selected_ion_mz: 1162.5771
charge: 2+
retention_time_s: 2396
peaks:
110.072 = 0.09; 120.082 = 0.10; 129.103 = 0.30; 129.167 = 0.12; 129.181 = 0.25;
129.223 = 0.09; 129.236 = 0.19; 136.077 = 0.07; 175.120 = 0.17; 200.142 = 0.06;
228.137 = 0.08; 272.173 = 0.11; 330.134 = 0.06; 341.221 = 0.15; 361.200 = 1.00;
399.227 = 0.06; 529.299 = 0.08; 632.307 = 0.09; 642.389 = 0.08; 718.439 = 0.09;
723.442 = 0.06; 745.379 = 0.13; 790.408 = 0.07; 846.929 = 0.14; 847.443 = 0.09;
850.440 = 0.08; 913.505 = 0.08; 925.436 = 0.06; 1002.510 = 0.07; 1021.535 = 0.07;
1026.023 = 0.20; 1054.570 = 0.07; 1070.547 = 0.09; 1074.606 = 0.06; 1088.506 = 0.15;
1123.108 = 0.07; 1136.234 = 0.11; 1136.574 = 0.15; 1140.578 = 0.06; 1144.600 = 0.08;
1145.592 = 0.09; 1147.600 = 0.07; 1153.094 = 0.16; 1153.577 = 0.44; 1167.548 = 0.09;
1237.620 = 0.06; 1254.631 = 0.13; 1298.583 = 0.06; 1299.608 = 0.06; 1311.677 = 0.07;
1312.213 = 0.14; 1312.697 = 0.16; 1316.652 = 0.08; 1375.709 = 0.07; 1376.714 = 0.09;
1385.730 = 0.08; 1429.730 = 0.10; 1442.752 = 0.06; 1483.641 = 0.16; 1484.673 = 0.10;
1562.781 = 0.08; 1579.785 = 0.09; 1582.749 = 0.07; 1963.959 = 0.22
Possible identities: {"SGEKTELPVEGFAEAFRDWR": 0.90}
Modified residues: none | Protein's organism: Nitratidesulfovibrio vulgaris | Order not shown by the fragments: S1-E3, K4-E6, P8-E10, G11-E14, A15-D18
Assigned peaks:
m/z 361.200: y2
m/z 1153.577: precursor-H2O++
m/z 1963.959: b18
m/z 1026.023: y17++
m/z 175.120: y1
m/z 846.929: y14++
m/z 745.379: b7
m/z 1254.631: y10
m/z 120.082: immonium F
m/z 1579.785: y13
m/z 1070.547: b10
m/z 632.307: b6
m/z 850.440: y6
m/z 1562.781: y13-NH3
m/z 790.408: y13++

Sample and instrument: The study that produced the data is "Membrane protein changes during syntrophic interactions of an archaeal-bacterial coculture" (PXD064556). Species listed for the study: Nitratidesulfovibrio vulgaris str. Hildenborough and Methanococcus maripaludis S2. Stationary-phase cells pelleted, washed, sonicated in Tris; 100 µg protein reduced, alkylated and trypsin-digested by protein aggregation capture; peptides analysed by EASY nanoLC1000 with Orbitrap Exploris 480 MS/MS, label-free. Experimental condition: material: whole cells; medium: CCMA medium, anaerobic, 37 °C; time: stationary phase. Digestion enzyme: trypsin. Precursors were fragmented using HCD; instrument: Orbitrap Exploris 480.